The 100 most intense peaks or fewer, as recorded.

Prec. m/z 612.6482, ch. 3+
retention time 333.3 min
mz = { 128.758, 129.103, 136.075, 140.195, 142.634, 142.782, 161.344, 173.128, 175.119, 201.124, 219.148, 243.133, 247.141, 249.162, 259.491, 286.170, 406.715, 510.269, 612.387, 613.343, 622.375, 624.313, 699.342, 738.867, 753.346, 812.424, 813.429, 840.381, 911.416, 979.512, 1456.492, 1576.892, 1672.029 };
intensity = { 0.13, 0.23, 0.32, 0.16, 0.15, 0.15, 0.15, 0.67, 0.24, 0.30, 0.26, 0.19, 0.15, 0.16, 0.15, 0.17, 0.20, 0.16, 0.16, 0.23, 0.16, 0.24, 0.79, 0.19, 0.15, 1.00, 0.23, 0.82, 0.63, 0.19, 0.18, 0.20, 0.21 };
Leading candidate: QRGDLELIASENFTSR (99%)
Modified residues: none | Formula: C77H126N24O28 | Theoretical neutral mass: 1834.9173 Da | Mass error: +3.0 ppm | Intensity explained: 54% | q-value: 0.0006
Explained peaks:
* 812.424 = b7
* 840.381 = y7
* 699.342 = b6
* 911.416 = y8
* 175.119 = y1
* 624.313 = y5
* 813.429 = b7 iso1
* 406.715 = b7^2
* 243.133 = internal-LE
* 738.867 = y13-H2O^2
* 979.512 = b9-NH3
* 510.269 = y4
* 753.346 = y6

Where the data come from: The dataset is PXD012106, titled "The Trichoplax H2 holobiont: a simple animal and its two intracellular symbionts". The sample was prepared from Trichoplax sp. H2. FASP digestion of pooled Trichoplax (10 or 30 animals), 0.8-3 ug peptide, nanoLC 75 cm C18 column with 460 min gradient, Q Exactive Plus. Recorded for this sample: material: whole animals. Digestion enzyme: trypsin. Fragmented using HCD.